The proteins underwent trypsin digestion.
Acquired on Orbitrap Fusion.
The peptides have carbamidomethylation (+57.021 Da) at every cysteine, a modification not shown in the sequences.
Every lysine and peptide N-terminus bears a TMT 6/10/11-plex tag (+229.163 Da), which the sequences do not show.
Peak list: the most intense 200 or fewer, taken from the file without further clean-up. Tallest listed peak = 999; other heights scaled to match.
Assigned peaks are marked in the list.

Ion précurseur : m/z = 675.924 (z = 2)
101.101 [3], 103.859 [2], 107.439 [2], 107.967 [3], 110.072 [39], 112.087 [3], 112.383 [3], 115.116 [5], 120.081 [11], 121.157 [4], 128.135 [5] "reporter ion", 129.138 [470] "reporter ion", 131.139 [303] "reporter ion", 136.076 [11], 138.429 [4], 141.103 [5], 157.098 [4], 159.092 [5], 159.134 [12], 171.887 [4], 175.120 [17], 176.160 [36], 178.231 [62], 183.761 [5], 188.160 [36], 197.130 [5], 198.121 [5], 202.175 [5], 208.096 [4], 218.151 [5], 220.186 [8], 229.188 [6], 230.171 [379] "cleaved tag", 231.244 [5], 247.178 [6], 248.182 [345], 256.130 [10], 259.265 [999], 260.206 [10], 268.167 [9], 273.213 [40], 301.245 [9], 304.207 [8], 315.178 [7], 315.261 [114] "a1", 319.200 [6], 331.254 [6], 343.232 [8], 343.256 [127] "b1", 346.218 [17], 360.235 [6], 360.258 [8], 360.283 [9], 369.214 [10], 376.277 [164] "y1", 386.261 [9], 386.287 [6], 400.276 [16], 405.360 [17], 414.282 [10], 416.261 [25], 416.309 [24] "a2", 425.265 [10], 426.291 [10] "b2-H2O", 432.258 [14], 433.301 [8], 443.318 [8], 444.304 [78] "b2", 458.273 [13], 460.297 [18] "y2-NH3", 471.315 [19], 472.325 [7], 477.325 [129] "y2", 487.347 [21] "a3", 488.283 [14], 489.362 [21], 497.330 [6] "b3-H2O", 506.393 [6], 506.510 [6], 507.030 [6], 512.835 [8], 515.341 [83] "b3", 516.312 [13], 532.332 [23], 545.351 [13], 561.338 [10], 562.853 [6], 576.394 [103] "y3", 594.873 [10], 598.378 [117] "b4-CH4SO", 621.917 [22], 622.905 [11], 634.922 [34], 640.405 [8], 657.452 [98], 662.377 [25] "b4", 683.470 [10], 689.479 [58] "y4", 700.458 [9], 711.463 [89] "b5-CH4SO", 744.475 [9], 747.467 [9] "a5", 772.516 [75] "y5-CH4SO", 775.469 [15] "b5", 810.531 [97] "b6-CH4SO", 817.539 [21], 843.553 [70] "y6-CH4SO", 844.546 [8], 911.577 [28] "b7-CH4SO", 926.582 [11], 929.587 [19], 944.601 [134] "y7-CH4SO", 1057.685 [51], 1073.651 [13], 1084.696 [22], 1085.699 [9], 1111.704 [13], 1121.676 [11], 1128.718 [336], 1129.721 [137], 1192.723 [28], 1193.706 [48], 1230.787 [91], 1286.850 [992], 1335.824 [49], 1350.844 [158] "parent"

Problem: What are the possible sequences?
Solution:
1. LTAM[Oxidation]IVTK | 99%

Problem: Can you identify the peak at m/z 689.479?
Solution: The identity of the m/z 689.479 peak is y4: the last 4 residues (IVTK), charge 1+.

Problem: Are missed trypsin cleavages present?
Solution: Missed cleavages: none.

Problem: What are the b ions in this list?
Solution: b1, b2, b3, b4 and b5.

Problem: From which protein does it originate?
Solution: UPF0750 membrane protein YitT (yitT, P39803), residues 199 to 206.